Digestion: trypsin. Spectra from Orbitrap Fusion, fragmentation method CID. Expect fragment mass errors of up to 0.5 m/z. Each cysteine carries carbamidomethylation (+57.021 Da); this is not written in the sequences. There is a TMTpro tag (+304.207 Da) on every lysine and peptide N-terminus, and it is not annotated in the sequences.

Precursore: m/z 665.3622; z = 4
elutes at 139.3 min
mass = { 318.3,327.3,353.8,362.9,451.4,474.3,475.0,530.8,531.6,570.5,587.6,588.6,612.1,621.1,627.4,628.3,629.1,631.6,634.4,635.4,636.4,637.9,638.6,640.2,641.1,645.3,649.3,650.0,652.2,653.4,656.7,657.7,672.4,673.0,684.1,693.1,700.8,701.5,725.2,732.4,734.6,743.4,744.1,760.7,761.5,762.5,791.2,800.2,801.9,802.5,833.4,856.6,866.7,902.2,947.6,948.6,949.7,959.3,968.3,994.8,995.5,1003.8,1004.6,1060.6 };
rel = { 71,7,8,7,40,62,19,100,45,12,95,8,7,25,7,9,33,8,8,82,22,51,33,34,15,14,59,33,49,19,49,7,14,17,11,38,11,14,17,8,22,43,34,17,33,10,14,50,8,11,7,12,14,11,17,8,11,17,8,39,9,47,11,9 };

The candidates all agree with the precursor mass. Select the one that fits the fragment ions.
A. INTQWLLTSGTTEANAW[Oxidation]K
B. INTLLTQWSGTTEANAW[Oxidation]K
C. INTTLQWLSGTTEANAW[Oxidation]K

A, INTQWLLTSGTTEANAW[Oxidation]K. How many b and y ions does each candidate match? 15 for A, 8 for B and 9 for C.

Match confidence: 90%
Identified fragments:
y2^2+ 327.3
y3^2+ 362.9
y1 451.4
y7^2+ 570.5
y8^2+ 621.1
y2-H2O 635.4
y2-H2O iso1 636.4
y9^2+ 649.3
b9-H2O^2+ 672.4
y10^2+ 693.1
y11-H2O^2+ 734.6
y11^2+ 743.4
b11^2+ 760.7
b4 761.5
b4 iso1 762.5
y12-H2O^2+ 791.2
y12^2+ 800.2
b12-H2O^2+ 801.9
y13^2+ 856.6
b13-H2O^2+ 866.7
b14-H2O^2+ 902.2
b5 947.6
b5 iso1 948.6
y14^2+ 949.7
b15-H2O^2+ 959.3
b15^2+ 968.3
b16-H2O^2+ 994.8
b16^2+ 1003.8
b6 1060.6